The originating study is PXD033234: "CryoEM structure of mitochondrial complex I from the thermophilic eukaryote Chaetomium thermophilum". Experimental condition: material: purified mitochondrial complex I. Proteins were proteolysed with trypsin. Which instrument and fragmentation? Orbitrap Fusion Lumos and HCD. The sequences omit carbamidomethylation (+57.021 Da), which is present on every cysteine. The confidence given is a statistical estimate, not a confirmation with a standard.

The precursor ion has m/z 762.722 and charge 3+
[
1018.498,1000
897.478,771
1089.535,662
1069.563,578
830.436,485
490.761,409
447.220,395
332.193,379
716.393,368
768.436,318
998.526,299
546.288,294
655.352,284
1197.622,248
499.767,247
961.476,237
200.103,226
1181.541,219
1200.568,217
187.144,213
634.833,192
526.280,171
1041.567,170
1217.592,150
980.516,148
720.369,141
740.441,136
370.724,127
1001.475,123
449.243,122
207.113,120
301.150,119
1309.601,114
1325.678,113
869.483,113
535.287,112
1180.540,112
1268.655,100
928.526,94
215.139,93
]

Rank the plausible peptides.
{"AGLREQLETAQAGMNGLVDGQK": "99%"}

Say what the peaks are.
int. AQ 200.103
int. TAQ 301.150
y3 332.193
y4 447.220
b8++ 449.243
b9-H2O++ 490.761
b9++ 499.767
b10-H2O++ 526.280
b10++ 535.287
y5 546.288
b12++ 634.833
b6 655.352
y7 716.393
a7 740.441
b7 768.436
y8 830.436
a8 869.483
b8 897.478
y9 961.476
b9-H2O 980.516
b9 998.526
y10-NH3 1001.475
y10 1018.498
a10 1041.567
b10 1069.563
y11 1089.535
b11 1197.622
y12-NH3 1200.568
y12 1217.592
b12 1268.655
b13 1325.678